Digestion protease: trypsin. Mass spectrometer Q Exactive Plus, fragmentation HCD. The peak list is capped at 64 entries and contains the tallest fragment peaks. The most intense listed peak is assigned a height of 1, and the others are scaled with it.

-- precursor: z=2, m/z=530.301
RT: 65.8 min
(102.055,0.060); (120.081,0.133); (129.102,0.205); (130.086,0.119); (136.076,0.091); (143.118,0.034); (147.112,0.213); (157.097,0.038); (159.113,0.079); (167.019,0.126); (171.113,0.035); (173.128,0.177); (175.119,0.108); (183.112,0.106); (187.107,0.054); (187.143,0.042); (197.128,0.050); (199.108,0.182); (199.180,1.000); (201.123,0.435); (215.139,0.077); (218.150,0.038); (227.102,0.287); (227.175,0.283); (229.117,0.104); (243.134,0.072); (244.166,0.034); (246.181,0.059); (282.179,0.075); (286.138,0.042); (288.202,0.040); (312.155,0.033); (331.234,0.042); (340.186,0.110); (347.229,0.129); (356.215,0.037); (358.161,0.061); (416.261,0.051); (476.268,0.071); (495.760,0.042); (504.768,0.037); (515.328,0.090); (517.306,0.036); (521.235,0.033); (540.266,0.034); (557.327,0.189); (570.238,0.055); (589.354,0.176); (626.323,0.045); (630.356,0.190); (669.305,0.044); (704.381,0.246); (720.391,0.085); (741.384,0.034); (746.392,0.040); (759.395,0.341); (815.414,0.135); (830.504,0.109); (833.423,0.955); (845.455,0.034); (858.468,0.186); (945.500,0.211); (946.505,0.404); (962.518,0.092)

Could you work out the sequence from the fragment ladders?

Since the precursor at m/z 530.301 has charge 2+, its neutral mass is 1058.587 Da.

With water plus a proton (19.018) as the starting point, the y ladder from the C-terminus reads:
y1 147.112: +128.094 = K
y2 246.181: +99.069 = V
y3 347.229: +101.048 = T
y4 476.268: +129.039 = E
y5 589.354: +113.086 = L/I
y6 704.381: +115.027 = D
y7 833.423: +129.042 = E
y8 946.505: +113.082 = L/I
From the last y ion up to MH+: 113.09 = L/I

b ions read from the N-terminal end; the starting point is a proton (1.007):
b2 227.175: +226.168 = a gap consistent with L/I + L/I
b3 356.215: +129.040 = E

The matched sequence, LLEDLETVK, has a theoretical mass of 1058.586 Da. Caveat: nothing in these steps tells L from I.

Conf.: 0.99
Interpreted peaks: {"a_2": 199.180, "y_7": 833.423, "int TV": 201.123, "y_8": 946.505, "b_2": 227.175, "y_6": 704.381, "y_1": 147.112, "y_1-H2O": 129.102, "int TV-CO": 173.128, "y_5": 589.354, "y_7-H2O": 815.414, "y_3": 347.229, "y_1-NH3": 130.086, "int TV-H2O": 183.112, "int DL": 229.117, "int LE-CO": 215.139, "int LE": 243.134, "y_4": 476.268, "int LED": 358.161, "immonium E": 102.055, "y_2": 246.181, "b_3": 356.215}